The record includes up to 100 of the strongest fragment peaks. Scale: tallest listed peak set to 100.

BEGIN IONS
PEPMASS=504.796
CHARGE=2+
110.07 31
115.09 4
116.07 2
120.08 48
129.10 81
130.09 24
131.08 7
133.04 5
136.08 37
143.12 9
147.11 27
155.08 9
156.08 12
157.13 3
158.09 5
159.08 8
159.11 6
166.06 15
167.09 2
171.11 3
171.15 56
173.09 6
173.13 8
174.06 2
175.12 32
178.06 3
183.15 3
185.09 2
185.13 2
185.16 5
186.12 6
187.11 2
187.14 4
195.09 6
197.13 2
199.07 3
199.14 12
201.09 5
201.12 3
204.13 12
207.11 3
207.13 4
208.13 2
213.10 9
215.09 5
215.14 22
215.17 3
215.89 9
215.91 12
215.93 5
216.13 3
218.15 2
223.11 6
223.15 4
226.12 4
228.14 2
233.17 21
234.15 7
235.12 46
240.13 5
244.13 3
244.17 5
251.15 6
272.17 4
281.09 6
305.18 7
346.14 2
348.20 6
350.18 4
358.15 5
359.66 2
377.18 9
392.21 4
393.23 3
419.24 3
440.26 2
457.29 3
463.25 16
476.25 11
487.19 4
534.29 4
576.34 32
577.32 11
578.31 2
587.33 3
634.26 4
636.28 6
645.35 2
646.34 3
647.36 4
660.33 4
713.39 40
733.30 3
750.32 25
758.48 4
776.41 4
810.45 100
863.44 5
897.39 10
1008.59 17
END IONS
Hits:
1) VVPHIASASK [high, 99%]
PTMs: none
Elemental formula: C45H77N13O13
Matched intensity: 43%
Backbone bonds with an ion: 8 of 9
Species: Brachypodium distachyon
Precursor neutral mass: 1007.577 Da
Cleavage: one end was not made by the enzyme
Stretches of unproven order: none
Assigned peaks:
810.45 → y8
129.10 → y1-H2O
171.15 → a2
713.39 → y7
576.34 → y6
110.07 → immonium H
147.11 → y1
130.09 → y1-NH3
1008.59 → prec
463.25 → y5
199.14 → b2
234.15 → y2
305.18 → y3
348.20 → internal-PHI
392.21 → y4
419.24 → internal-PHIA
216.13 → y2-H2O

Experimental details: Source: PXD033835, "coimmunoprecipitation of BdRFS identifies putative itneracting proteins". The origin of the sample is Brachypodium distachyon. Sample details: material: leaf; health: healthy; extract: co-immunoprecipitation eluate, in-gel trypsin digest. The digest was prepared with trypsin. Mass spectrometer: Q Exactive HF. Fragment m/z values are singly charged equivalents where a charge could be assigned, and as recorded otherwise.